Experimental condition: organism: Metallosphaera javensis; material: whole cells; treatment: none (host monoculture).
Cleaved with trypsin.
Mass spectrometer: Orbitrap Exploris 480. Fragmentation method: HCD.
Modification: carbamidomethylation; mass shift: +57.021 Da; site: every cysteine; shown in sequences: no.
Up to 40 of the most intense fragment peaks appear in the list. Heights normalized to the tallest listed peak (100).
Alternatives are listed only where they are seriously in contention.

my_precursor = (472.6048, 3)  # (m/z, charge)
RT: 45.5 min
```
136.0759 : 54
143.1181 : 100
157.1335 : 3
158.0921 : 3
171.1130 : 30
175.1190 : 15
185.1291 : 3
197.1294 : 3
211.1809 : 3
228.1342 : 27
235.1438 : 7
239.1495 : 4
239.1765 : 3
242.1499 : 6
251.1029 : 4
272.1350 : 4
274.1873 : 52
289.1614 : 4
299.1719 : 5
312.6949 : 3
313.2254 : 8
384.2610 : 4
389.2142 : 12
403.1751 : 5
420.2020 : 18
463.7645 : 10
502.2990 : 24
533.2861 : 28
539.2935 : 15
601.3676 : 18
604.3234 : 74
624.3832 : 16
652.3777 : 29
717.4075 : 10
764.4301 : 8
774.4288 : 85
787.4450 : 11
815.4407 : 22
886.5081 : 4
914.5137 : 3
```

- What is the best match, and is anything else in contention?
  1. VRPEGLYVLDVR: 99%

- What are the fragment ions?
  {"136.0759": "imm Y", "158.0921": "y1-NH3", "175.1190": "y1", "239.1495": "b2-NH3", "274.1873": "y2", "389.2142": "y3", "502.2990": "y4", "539.2935": "b5", "601.3676": "y5", "624.3832": "a6", "652.3777": "b6", "764.4301": "y6", "787.4450": "a7", "815.4407": "b7", "914.5137": "b8"}
Another precursor seems to contribute: GIGLAIMNR/2 at m/z 472.77, with b2 171.1130, b3 228.1342, y2 289.1614, y3 420.2020, y4 533.2861, y5 604.3234, y6 717.4075, y7 774.4288